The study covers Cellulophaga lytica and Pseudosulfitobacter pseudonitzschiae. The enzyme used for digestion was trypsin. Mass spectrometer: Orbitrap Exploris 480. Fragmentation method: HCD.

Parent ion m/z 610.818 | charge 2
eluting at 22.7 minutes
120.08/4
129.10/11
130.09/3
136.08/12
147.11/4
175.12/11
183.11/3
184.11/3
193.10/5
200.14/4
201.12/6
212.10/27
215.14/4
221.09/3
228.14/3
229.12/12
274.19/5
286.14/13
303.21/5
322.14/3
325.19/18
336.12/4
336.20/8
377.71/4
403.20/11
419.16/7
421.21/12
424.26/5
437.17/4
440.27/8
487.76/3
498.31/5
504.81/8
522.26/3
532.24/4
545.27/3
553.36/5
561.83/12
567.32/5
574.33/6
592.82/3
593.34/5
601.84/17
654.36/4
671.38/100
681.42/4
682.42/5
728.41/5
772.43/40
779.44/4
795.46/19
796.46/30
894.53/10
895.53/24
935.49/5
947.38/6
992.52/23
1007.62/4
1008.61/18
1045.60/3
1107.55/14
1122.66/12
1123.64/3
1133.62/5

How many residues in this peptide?
Length: 11 residues.

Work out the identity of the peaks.
- y(1) +R, 175.12
- y(5), 574.33
- y(6) +P, 671.38
- y(6)++, 336.20
- y(7) +T, 772.43
- y(8) +Y, 935.49
- y(9) +G, 992.52
- y(10) +D, 1107.55
- b(2) +LD, 229.12
- b(3) +G, 286.14
- y(6)-NH3, 654.36
- y(7)-H2O++, 377.71
- y(9)-H2O++, 487.76
- y(10)-H2O++, 545.27
- b(5)-H2O, 532.24
- a(2), 201.12
- internal GY-CO, 193.10
- internal NL-CO, 200.14
- internal GY, 221.09
- internal NL, 228.14
- internal GYT, 322.14
- internal DGY, 336.12
- internal DGYT, 437.17
- imm. Y, 136.08

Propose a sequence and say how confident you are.
- LDGYTPTANLR [high, 99%]

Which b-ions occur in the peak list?
b2 and b3.

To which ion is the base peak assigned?
The peak at m/z 671.38 is y(6): the last 6 residues (PTANLR), charge 1+.

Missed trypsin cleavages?
No site was missed.